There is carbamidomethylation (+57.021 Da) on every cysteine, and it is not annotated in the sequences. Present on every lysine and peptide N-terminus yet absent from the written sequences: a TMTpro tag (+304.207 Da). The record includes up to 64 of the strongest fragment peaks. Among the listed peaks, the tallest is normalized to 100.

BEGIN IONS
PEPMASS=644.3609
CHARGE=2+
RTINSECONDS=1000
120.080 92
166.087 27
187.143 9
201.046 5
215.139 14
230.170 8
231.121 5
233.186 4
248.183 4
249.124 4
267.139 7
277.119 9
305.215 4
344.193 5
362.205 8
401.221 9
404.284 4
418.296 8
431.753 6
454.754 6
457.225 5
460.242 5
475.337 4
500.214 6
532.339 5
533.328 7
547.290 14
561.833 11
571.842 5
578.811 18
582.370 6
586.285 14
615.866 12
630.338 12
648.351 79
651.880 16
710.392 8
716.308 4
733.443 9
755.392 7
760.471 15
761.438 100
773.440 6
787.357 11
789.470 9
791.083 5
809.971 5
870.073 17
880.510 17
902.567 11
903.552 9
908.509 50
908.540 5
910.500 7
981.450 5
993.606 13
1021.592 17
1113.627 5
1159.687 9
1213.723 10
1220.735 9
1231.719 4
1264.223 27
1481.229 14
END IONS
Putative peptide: VEDLFLTF
How sure: secure, 99%
Modifications: only the fixed ones
Chemical formula: C56[13C]7H95N9[15N]2O17
Monoisotopic mass: 1286.7083 Da
Precursor mass error: -0.8 ppm
Source protein: Spectrin alpha chain, non-erythrocytic 1 (SPTAN1, Q13813)
Protein positions: 2089-2096
Species: Homo sapiens
Neutral mass: 1286.707 Da
Order not shown by the fragments: none
Peak labels: [(120.080, "Imm-F"), (166.087, "y1"), (187.143, "LT-CO internal"), (215.139, "LT internal"), (249.124, "y2-H2O"), (267.139, "y2"), (305.215, "intact tag"), (362.205, "y3-H2O"), (404.284, "b1"), (533.328, "b2"), (630.338, "b3-H2O"), (648.351, "b3"), (733.443, "a4"), (755.392, "y6"), (761.438, "b4"), (880.510, "a5"), (908.509, "b5"), (1021.592, "b6")]

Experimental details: Sample organism: Homo sapiens. Post-mortem spinal cord tissue from C9orf72 ALS patients treated with the antisense oligonucleotide BIIB078, untreated C9orf72 ALS cases and controls was profiled by global proteomics to assess target engagement and proteome changes. Samples were TMT-multiplexed in two batches, each fractionated offline by high-pH reversed-phase chromatography. Recorded for this sample: run type: fraction series; material: spinal cord tissue; extract: high-pH reversed-phase peptide fraction; fraction: 86. Digestion: trypsin. These are HCD spectra acquired on Orbitrap Astral.